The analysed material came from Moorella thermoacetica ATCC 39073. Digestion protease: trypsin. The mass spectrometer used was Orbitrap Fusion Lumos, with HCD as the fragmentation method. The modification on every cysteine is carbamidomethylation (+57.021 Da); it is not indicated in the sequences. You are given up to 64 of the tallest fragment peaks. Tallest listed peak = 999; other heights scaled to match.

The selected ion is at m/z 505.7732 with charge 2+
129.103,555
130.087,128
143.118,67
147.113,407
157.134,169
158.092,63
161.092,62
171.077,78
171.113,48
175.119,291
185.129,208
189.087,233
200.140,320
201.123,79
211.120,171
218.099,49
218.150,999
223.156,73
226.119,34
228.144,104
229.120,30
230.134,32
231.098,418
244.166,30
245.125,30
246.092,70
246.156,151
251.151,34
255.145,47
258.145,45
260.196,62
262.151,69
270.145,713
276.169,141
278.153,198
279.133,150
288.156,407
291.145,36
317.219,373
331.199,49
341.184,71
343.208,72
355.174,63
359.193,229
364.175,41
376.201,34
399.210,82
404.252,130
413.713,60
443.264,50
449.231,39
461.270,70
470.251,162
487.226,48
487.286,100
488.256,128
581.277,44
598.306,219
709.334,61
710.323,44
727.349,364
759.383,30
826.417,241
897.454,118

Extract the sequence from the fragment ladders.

The 2+ precursor ion, m/z 505.7732, has neutral mass 1009.532 Da.

y series | from C-terminus | start H2O + H+ (19.018):
y1 175.119: +156.101 = R
y2 262.151: +87.032 = S
y3 399.210: +137.059 = H
y4 470.251: +71.041 = A
y5 598.306: +128.055 = Q
y6 727.349: +129.043 = E
y7 826.417: +99.068 = V
y8 897.454: +71.037 = A
Last y ion to MH+: 113.09 = L/I

The spectrum matches LAVEQAHSR, whose calculated mass is 1009.530 Da. The mass differences alone cannot distinguish L from I.

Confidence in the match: 0.99
Annotation:
157.134 → a2
158.092 → y1-NH3
175.119 → y1
185.129 → b2
245.125 → y2-NH3
262.151 → y2
291.145 → y5-NH3++
355.174 → y6-H2O++
364.175 → y6++
399.210 → y3
413.713 → y7++
449.231 → y8++
470.251 → y4
581.277 → y5-NH3
598.306 → y5
709.334 → y6-H2O
710.323 → y6-NH3
727.349 → y6
826.417 → y7
897.454 → y8